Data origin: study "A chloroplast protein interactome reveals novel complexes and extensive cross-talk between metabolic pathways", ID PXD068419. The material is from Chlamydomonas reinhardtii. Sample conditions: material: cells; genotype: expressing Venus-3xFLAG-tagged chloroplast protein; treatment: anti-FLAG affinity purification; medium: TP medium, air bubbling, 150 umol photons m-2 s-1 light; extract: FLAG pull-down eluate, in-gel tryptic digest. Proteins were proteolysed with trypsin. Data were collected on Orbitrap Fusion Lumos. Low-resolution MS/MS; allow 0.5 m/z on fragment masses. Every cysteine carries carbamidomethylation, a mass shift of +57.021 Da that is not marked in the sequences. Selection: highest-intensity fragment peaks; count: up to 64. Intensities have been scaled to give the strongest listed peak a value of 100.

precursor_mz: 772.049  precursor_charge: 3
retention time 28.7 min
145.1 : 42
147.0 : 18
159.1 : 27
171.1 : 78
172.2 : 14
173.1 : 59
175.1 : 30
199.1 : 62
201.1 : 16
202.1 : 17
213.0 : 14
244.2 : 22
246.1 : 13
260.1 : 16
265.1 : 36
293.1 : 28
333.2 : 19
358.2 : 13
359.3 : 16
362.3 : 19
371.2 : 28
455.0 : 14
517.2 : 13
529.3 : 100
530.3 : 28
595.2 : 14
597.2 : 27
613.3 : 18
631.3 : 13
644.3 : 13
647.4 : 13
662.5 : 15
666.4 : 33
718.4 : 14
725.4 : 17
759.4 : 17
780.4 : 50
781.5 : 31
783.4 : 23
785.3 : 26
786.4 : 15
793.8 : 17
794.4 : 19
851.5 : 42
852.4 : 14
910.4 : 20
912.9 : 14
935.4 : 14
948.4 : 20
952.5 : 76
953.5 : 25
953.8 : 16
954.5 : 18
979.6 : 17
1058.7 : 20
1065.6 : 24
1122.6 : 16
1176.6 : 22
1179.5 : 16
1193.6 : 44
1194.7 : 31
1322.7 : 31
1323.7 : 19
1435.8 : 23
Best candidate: VVYESGDELEQLTANHPVASR
Assignment confidence: almost certain
Mods: none | Molecular formula: C99H156N28O36 | Calculated monoisotopic mass: 2313.1237 Da | Matched intensity: 58% | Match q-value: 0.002 | Organism: Chlamydomonas reinhardtii | Order not shown by the fragments: S5-D7, P17-V18, A19-S20
Peaks accounted for:
ion	m/z
y1 +R	175.1
y3 +AS	333.2
y5 +PV	529.3
y5^2	265.1
y6 +H	666.4
y7 +N	780.4
y8 +A	851.5
y9 +T	952.5
y10 +L	1065.6
y11 +Q	1193.6
y11^2	597.2
y12 +E	1322.7
y13 +L	1435.8
y13^2	718.4
y14^2 +E	783.4
y17^2 +SGD	912.9
y19^2 +YE	1058.7
b2 +VV	199.1
b3 +Y	362.3
y2-18	244.2
y11-17	1176.6
a2	171.1
y5 isotope	530.3
y7 isotope	781.5
y8 isotope	852.4
y9 isotope	953.5
y11 isotope	1194.7
y12 isotope	1323.7